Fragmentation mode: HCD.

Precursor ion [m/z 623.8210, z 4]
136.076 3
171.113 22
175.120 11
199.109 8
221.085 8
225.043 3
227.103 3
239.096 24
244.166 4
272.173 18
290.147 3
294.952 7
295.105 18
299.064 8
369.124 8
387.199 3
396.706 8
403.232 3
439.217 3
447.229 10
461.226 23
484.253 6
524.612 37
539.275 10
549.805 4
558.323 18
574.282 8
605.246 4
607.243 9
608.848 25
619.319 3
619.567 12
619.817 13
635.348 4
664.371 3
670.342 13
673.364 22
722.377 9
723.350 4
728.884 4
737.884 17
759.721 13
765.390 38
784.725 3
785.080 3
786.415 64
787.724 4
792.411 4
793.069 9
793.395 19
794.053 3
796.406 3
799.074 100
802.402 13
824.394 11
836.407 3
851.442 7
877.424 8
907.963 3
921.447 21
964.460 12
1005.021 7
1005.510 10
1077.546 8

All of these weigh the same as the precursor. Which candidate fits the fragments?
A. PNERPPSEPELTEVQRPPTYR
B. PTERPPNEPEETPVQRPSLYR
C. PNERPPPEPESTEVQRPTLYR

PTERPPNEPEETPVQRPSLYR, labeled B.

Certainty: 99%
Assignments: 799.074 is y20^3; 786.415 is y13^2; 765.390 is y19^3; 524.612 is y13^3; 608.848 is y10^2; 461.226 is b8^2; 673.364 is y11^2; 171.113 is a2; 921.447 is b8; 558.323 is y9^2; 737.884 is y12^2; 670.342 is y17^3; 619.817 is precursor-NH3^4 isotope; 619.567 is precursor-NH3^4; 175.120 is y1; 722.377 is y18^3; 574.282 is b10^2; 396.706 is b7^2; 199.109 is b2; 1005.021 is y17^2; 484.253 is b4; 635.348 is y5; 792.411 is b7; 728.884 is y12-H2O^2; 549.805 is y9-NH3^2; 907.963 is y15^2; 664.371 is y11-H2O^2; 387.199 is int. TER; 227.103 is int. EP; 136.076 is immonium Y; 619.319 is precursor-H2O^4